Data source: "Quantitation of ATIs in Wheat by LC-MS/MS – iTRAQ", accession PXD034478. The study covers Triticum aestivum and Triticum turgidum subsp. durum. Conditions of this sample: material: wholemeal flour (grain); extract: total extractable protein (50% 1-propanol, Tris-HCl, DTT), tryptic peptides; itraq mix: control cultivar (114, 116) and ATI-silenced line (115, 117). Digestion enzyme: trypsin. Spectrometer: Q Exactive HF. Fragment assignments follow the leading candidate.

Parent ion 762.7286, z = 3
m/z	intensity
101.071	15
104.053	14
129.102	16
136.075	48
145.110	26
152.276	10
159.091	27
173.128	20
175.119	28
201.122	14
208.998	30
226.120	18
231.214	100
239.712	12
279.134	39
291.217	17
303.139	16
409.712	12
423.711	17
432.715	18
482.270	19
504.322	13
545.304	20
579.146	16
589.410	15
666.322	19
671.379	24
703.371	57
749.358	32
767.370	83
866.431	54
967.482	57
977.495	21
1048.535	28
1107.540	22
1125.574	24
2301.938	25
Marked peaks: 175.119 y1 +R, 545.304 y5, 703.371 y7 +GT, 866.431 y8 +Y, 967.482 y9 +T, 666.322 b5, 767.370 b6 +T, 977.495 b8 +PL, 1048.535 b9 +A, 1107.540 y11-H2O, 749.358 b6-H2O, 173.128 IS-CO internal, 201.122 IS internal, 136.075 immonium Y, 145.110 whole tag
Best hit: (+144.10)-TFTGDTPLAISATYGTPATTR
How sure: 99%
Could also be: none
Elemental formula: C98[13C]3H160N25[15N]O34
Monoisotopic mass: 2285.1661 Da
Explained intensity: 52%
Bond coverage: 9 of 20
Residues whose order the peaks leave open: T1-D5, P7-L8, I10-A12, G15-T16, P17-T20